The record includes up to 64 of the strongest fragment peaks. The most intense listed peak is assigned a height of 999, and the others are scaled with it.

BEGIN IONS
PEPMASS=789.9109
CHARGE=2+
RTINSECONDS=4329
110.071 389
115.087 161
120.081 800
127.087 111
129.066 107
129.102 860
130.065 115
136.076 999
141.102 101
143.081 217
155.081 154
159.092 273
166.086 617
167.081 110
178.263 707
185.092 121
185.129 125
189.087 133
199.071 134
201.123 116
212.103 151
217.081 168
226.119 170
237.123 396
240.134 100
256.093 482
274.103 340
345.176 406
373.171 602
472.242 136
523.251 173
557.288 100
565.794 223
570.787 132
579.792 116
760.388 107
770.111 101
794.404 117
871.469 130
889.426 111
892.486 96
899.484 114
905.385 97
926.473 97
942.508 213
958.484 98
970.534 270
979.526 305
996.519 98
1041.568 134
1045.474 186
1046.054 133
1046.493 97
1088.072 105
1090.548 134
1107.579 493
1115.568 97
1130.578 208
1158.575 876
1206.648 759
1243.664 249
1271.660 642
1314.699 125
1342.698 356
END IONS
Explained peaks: y1 +F (166.086), y2 +A (237.123), y8 (892.486), y9 +S (979.526), y10 +Q (1107.579), y11 +V (1206.648), b2 +DT (217.081), b3 +G (274.103), b4 +V (373.171), b5 +V (472.242), b10++ (523.251), b11 +L (1158.575), b11++ (579.792), b12 +I (1271.660), b13 +A (1342.698), y10-NH3 (1090.548), b2-H2O (199.071), b3-H2O (256.093), b11-H2O++ (570.787), a2 (189.087), a4 (345.176), a11 (1130.578), a12 (1243.664), a13 (1314.699), int AA-CO (115.087), int AA (143.081), int IA (185.129), int SL (201.123), imm F (120.081)
Match: DTGVVQSDRSLIAAF [very high, 99%]
Formula: C68H111N19O24; Matched intensity: 57%; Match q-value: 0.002; From protein: Multiple epidermal growth factor-like domains protein 8 (MEGF8, Q7Z7M0); Species: Homo sapiens; Precursor neutral mass: 1577.807 Da; Order taken from the database: D1-T2, D8-S10

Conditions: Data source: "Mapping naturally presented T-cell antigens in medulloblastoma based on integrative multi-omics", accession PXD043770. Organism: Homo sapiens. Undigested sample; no protease applied. Acquisition: HCD on Orbitrap Fusion Lumos.